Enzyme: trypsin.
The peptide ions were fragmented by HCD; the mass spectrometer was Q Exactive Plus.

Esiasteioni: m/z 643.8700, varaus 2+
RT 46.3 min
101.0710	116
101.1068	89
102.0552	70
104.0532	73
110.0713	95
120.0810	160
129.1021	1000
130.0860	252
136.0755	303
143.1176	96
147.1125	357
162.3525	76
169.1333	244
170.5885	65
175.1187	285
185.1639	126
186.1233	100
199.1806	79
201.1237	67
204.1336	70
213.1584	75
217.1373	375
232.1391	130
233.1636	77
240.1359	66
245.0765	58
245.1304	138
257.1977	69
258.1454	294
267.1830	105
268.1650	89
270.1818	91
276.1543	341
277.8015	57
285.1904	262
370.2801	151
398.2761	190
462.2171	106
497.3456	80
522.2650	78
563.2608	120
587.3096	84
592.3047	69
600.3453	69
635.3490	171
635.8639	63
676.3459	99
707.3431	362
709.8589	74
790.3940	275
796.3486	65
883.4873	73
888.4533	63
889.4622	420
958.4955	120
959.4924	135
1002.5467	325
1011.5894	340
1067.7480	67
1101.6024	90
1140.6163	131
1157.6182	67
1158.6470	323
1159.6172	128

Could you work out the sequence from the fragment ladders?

Given a precursor m/z of 643.8700 and a charge of 2+, the neutral mass equals 1285.725 Da.

The y-ion series, read from the C-terminus, with a start of 19.018 (water plus a proton):
y1 147.1125: +128.0947 = K
y2 276.1543: +129.0418 = E
y? 462.2171: +186.0628 = possibly W, or A + D, or E + G (order not shown)
y? 563.2608: +101.0437 = T
y? 676.3459: +113.0851 = L/I
y? 790.3940: +114.0481 = N
y? 889.4622: +99.0682 = V
y? 1002.5467: +113.0845 = L/I
y? 1101.6024: +99.0557 = V
How far from the last y ion to MH+? 185.13 = possibly G + K (order not shown)

b ladder as read from the N-terminus, with a proton (1.007) as the base:
b2 186.1233: +185.1160 = possibly G + K (order not shown)
b3 285.1904: +99.0671 = V
b4 398.2761: +113.0857 = L/I
b5 497.3456: +99.0695 = V
b? 1011.5894: +514.2438 = unidentified residues
b? 1140.6163: +129.0269 = E
Step from the final b ion to the whole peptide (MH+ - H2O): 128.11 = K

These singly charged ions give only part of the sequence: <185.1160>VLVNLT<186.0628>EK. L stands for leucine or isoleucine, which have the same mass.

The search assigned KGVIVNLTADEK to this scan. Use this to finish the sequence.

185.1160 Da is KG, whose residues add up to 185.116.
186.0628 Da is AD, whose residues add up to 186.064.
The whole peptide comes to 1285.724 Da, against 1285.725 measured.

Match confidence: 99%
Peak annotations:
147.1125,y1 +K
276.1543,y2 +E
462.2171,y4 +AD
563.2608,y5 +T
676.3459,y6 +L
790.3940,y7 +N
889.4622,y8 +V
1002.5467,y9 +I
1101.6024,y10 +V
1158.6470,y11 +G
186.1233,b2 +KG
285.1904,b3 +V
398.2761,b4 +I
497.3456,b5 +V
1011.5894,b10
1140.6163,b11 +E
129.1021,y1-H2O
130.0860,y1-NH3
258.1454,y2-H2O
267.1830,b3-H2O
268.1650,b3-NH3
101.1068,a1
257.1977,a3
370.2801,a4
635.3490,parent-NH3 2+
185.1639,VI-CO internal
213.1584,VI internal
245.0765,DE internal
270.1818,GVI internal
102.0552,imm. E